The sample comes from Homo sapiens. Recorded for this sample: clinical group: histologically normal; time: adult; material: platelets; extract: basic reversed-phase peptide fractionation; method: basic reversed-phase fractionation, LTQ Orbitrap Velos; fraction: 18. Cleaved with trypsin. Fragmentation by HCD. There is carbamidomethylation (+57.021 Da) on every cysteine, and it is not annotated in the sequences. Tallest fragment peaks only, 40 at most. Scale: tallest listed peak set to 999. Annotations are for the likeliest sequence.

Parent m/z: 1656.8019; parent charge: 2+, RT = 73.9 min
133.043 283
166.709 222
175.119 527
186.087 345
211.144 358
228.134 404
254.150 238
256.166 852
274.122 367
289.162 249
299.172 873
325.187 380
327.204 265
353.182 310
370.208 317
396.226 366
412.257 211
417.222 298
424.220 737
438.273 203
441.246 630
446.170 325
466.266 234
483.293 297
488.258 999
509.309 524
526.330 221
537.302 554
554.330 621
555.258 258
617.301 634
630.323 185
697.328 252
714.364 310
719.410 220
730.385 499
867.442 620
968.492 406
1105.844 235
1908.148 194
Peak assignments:
133.043: imm. C(cam)
175.119: y1
186.087: internal-AN
228.134: internal-NL
256.166: b3
274.122: internal-LC
289.162: y2
299.172: internal-LAN
327.204: b4
370.208: internal-ALAN
412.257: internal-LANL
417.222: y3
424.220: b5-17
441.246: b5
446.170: internal-CIGD
488.258: y4
537.302: b6-17
554.330: b6
617.301: y5
697.328: b7-17
714.364: b7
730.385: y6
867.442: y7
968.492: y8
Peptide matches:
- AALANLCIGDVITAIDGENTSNMTHLEAQNR (90%)
Theoretical neutral mass: 3311.5874 Da | Error: +0.5 ppm | Source protein: PDZ and LIM domain protein 1 (PDLIM1, O00151) | Protein's organism: Homo sapiens | Order not fixed by the main ion series: A1-L3, I8-M23